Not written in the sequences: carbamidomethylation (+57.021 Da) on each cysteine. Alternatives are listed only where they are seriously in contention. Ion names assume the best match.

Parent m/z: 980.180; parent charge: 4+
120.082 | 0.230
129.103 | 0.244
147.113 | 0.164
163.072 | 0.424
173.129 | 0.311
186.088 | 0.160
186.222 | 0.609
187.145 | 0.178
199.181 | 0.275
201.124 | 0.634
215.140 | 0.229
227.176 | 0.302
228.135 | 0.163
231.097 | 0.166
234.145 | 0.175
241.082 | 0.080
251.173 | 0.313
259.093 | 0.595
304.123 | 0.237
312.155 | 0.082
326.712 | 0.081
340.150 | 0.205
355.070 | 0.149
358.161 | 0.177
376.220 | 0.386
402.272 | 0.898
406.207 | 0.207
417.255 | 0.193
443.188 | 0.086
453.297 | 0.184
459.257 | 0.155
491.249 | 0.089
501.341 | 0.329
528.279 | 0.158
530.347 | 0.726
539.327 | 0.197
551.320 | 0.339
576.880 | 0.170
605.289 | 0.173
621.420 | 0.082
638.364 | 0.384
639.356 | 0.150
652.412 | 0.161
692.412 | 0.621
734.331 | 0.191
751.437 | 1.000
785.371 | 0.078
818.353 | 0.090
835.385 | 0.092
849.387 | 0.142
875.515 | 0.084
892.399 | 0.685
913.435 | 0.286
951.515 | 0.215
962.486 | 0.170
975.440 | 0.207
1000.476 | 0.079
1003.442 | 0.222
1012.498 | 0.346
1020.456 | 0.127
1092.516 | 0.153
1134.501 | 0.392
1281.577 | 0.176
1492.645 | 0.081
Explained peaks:
  147.113 y1+
  234.145 y2+
  491.249 y4+
  605.289 y5+
  734.331 y6+
  835.385 y7+
  892.399 y8+
  1020.456 y9+
  1134.501 y10+
  1281.577 y11+
  259.093 b2+
  358.161 b3+
  818.353 b9+
  1003.442 b20++
  129.103 y1-H2O+
  241.082 b2-H2O+
  340.150 b3-H2O+
  231.097 a2+
  120.082 imm(F)
Peptide call: EEVSGSSAAVTENADSDRISDEANSNFNQGTENEQSK at M+1
Reliability: probable, 85%
PTMs: none
Chemical formula: C154H242N48O72
Theoretical neutral mass: 3915.6751 Da
Cleavages seen: 14 of 36
Protein: Protein ITPRID2 (ITPRID2, P28290)
Position in protein: 361-397
Organism: Homo sapiens
Residues whose order the peaks leave open: S4-A9, V10-S20, D21-N26, E34-Q35

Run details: Organism(s): Homo sapiens. Sample details: strain: HEK293T; material: cells; method: Q Exactive, data-dependent MS/MS. Digested with trypsin. Acquired with HCD fragmentation.